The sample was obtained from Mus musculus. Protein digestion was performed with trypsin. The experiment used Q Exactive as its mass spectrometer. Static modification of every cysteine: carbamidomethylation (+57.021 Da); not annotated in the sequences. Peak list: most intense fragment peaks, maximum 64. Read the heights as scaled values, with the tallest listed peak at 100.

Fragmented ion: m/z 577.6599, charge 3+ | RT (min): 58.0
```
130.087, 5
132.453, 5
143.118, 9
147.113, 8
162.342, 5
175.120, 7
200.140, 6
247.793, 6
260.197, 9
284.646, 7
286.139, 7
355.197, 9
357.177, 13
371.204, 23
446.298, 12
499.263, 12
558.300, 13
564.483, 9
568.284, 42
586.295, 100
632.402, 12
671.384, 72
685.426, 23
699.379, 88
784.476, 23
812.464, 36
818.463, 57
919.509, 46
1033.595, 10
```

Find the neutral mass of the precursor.
1729.958 Da. Working: subtract the proton mass 1.00728 from the m/z, then multiply by 3.

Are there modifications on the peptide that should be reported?
No, none.

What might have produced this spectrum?
RVDQSILTGESVSVIK
Confidence: 99%

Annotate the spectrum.
- b5, 586.295
- b6, 699.379
- a6, 671.384
- y8, 818.463
- y9, 919.509
- b5-18, 568.284
- b7, 812.464
- b3, 371.204
- a5, 558.300
- y4, 446.298
- y6, 632.402
- b4, 499.263
- y2, 260.197
- y1, 147.113
- b5-18^2, 284.646
- y1-17, 130.087

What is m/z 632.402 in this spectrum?
m/z 632.402: y6, the last 6 residues (SVSVIK), charge 1+.